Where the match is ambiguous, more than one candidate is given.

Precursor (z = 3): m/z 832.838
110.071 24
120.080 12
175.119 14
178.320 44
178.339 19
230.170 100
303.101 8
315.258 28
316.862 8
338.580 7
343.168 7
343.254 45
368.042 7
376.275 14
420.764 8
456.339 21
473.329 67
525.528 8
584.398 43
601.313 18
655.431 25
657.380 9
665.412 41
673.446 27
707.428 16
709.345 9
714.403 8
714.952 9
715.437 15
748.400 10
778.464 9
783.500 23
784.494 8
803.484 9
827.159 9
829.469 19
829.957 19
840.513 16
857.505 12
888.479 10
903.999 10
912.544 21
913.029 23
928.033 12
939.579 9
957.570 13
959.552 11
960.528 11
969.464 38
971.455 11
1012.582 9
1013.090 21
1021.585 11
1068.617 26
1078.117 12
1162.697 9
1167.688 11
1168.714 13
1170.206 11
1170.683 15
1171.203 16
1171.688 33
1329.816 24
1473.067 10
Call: [+229.1629]-LLQAQGVEVPSK[+229.1629]DSLPK[+229.1629] [99%]
PTMs: a TMT 6/10/11-plex tag on the N-terminus, a TMT 6/10/11-plex tag on K12 and a TMT 6/10/11-plex tag on K17; Theoretical neutral mass: 2495.4932 Da; Matched intensity: 53%; Bond coverage: 12 of 16; From protein: Eukaryotic translation initiation factor 5B (EIF5B, O60841); Species: Homo sapiens; Observed mass: 2495.492 Da
Assignments: whole tag = 230.17, a1 = 315.26, b1 = 343.25, y1 = 376.28, b2 = 456.34, y2 = 473.33, b3 = 584.40, b4 = 655.43, int PSK[+229.1629]D = 657.38, y8(2+) = 665.41, y4 = 673.45, y9(2+) = 714.95, b5 = 783.50, parent-17(3+) = 827.16, b6 = 840.51, y12(2+) = 857.51, b13(2+) = 912.54, y13-17(2+) = 913.03, b7 = 939.58, b15(2+) = 1012.58, b15(2+) isotope = 1013.09, b8 = 1068.62, b9 = 1167.69, y8 = 1329.82

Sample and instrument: Sample: Homo sapiens. Conditions of this sample: material: cultured cells. The sample was digested using trypsin. Instrument: Orbitrap Fusion Lumos; fragmentation: HCD.